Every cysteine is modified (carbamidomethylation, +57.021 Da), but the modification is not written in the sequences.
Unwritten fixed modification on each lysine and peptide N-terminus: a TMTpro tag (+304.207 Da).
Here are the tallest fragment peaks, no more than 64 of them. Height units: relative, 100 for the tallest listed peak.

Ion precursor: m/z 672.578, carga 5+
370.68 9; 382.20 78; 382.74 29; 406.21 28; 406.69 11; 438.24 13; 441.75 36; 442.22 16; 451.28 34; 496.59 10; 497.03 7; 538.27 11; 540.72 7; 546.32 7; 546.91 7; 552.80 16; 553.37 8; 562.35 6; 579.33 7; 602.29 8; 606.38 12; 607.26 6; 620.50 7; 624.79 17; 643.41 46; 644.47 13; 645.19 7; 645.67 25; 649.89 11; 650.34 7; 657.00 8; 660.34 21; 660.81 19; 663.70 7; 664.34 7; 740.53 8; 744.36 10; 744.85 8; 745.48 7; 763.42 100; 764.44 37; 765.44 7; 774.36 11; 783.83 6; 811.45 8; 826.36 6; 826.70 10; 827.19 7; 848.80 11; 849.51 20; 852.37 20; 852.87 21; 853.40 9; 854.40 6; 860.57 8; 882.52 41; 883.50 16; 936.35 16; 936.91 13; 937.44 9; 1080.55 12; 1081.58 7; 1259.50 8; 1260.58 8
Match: VAPAPAAPTPAAPAPAPSWPLSSSVPSQK [good, 90%]
Formula: C142[13C]14H246N34[15N]4O43; Matched intensity: 47%; Protein: Cellular tumor antigen p53 (TP53, P04637); Position in protein: 73-101; Species: Homo sapiens; Termini: one end was not made by the enzyme
Peaks accounted for: [(451.28, "y1 +K"), (579.33, "y2 +Q"), (763.42, "y4 +PS"), (382.20, "y4++"), (936.35, "y15++"), (643.41, "b4"), (740.53, "b5 +P"), (811.45, "b6 +A"), (882.52, "b7 +A"), (441.75, "b7++"), (1080.55, "b9 +PT"), (744.36, "b14++"), (783.83, "b15-H2O++"), (644.47, "b4 iso1"), (764.44, "y4 iso1"), (883.50, "b7 iso1"), (1081.58, "b9 iso1")]

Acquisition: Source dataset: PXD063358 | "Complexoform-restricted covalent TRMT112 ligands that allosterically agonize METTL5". The material is from Homo sapiens. Enzymatic digestion was performed using trypsin. These are CID spectra. Fragment m/z values are accurate only to about 0.5.